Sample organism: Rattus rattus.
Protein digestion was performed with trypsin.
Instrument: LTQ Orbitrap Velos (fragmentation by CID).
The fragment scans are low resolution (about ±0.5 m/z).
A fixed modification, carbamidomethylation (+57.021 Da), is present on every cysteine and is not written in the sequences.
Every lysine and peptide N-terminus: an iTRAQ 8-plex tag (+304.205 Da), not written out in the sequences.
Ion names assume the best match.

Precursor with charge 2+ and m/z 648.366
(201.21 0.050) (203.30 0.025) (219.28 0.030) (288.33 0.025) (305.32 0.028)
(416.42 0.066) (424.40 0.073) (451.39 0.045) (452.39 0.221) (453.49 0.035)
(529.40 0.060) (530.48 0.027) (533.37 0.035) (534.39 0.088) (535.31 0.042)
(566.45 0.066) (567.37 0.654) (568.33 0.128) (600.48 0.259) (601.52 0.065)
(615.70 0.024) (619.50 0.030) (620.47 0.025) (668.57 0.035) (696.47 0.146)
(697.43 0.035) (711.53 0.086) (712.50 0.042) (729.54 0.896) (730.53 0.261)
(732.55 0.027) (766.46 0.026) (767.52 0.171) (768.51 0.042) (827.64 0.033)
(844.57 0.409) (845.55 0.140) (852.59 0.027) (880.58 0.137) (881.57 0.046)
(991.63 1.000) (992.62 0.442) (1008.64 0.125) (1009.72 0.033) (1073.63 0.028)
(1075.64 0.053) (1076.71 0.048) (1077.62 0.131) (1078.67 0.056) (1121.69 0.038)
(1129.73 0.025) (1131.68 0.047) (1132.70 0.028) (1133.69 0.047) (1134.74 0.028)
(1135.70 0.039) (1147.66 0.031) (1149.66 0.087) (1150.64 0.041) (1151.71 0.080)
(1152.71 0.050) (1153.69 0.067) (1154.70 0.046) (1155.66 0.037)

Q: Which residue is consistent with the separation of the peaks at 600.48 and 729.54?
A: A difference of 129.06 is observed; it matches glutamate (E), residue mass 129.04.

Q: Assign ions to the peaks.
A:
- 288.33: y2
- 416.42: y3
- 529.40: y4
- 600.48: y5
- 729.54: y6
- 844.57: y7
- 452.39: b1
- 567.37: b2
- 696.47: b3
- 767.52: b4
- 880.58: b5
- 1008.64: b6
- 1121.69: b7
- 711.53: y6-H2O
- 991.63: b6-NH3
- 424.40: a1
- 668.57: a3
- 852.59: a5
- 453.49: b1 13C
- 530.48: y4 13C
- 568.33: b2 13C
- 601.52: y5 13C
- 697.43: b3 13C
- 730.53: y6 13C
- 768.51: b4 13C
- 845.55: y7 13C
- 881.57: b5 13C
- 992.62: b6-NH3 13C
- 1009.72: b6 13C

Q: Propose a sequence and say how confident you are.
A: FDEAIQLR
Confidence in the match: confident, 99%

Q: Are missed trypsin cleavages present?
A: No missed cleavages.

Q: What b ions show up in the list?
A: b1, b2, b3, b4, b5, b6 and b7.

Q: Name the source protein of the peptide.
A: ATP-dependent 6-phosphofructokinase, liver type (Pfkl, P30835, Rattus norvegicus), residues 367 to 374.